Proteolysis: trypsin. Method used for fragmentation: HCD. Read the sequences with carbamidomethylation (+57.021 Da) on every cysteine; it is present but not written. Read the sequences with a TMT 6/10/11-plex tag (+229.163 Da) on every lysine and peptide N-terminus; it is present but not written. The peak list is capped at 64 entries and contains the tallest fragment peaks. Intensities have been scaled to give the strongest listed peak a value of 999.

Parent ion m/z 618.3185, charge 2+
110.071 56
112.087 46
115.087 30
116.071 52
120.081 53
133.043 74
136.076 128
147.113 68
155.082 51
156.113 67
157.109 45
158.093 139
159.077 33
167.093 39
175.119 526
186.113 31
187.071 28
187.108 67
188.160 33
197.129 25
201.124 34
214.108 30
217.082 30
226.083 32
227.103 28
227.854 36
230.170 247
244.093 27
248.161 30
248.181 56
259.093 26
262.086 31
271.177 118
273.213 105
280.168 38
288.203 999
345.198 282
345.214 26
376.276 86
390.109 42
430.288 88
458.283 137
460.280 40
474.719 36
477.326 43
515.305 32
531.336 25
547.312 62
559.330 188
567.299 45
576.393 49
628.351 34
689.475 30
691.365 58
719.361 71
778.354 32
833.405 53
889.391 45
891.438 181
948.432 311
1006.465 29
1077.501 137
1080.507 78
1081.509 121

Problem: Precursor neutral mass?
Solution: 1234.622 Da, found by subtracting 1.00728 from the m/z and multiplying the difference by 2.

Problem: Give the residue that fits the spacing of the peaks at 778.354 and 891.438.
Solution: For a gap of 113.084, the match is leucine or isoleucine (L/I), with residue mass 113.084.

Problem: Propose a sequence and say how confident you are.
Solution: DLTCNDLR (99%)

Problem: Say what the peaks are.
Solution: {"y1": 175.119, "y2": 288.203, "y6": 778.354, "y7": 891.438, "b1": 345.198, "b2": 458.283, "b3": 559.330, "b4": 719.361, "b5": 833.405, "b6": 948.432, "y1-H2O": 157.109, "y1-NH3": 158.093, "y2-NH3": 271.177, "a2": 430.288, "a3": 531.336, "a4": 691.365, "internal TC": 262.086, "internal CND": 390.109, "immonium R-NH3": 112.087, "immonium C(cam)": 133.043, "cleaved tag": 230.170}

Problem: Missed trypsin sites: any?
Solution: Missed sites: 0.